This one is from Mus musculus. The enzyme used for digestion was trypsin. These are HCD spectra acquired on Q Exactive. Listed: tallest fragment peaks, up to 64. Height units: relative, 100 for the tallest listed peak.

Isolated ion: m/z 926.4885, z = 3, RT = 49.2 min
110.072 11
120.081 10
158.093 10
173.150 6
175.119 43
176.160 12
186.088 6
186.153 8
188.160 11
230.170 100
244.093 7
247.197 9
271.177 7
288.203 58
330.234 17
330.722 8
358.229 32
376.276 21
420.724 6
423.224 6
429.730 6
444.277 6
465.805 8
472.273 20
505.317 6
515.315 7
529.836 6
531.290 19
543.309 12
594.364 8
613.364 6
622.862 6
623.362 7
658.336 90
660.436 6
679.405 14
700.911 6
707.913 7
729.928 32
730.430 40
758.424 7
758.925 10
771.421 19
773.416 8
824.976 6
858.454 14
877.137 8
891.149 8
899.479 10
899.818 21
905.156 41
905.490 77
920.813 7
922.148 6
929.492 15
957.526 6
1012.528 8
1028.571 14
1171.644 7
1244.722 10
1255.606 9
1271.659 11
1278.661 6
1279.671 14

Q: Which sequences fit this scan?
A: [TMT6plex]-QNADISAM[Oxidation]QDTINK[TMT6plex]LENELR
Probability: 99%

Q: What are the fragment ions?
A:
175.12 y1
288.20 y2
531.29 y4
773.42 y6
1244.72 y8
622.86 y8(2+)
679.41 y9(2+)
729.93 y10(2+)
358.23 b1
472.27 b2
543.31 b3
658.34 b4
771.42 b5
858.45 b6
929.49 b7
158.09 y1-NH3
271.18 y2-NH3
1012.53 b8-CH4SO
1255.61 b10-CH4SO
330.23 a1
444.28 a2
515.32 a3
905.16 prec-CH4SO(3+)
920.81 prec-NH3(3+)
186.09 int. NA
244.09 int. QD
230.17 intact tag
623.36 y8(2+) 13C
730.43 y10(2+) 13C
905.49 prec-CH4SO(3+) 13C

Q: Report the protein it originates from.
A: Neurofilament light polypeptide (Nefl, P08551), residues 341 to 360.

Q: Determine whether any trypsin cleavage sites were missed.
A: Count: 1. Location: after K14.

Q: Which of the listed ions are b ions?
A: b1, b2, b3, b4, b5, b6 and b7.

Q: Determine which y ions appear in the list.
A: y1, y2, y4, y6, y8, y9 and y10.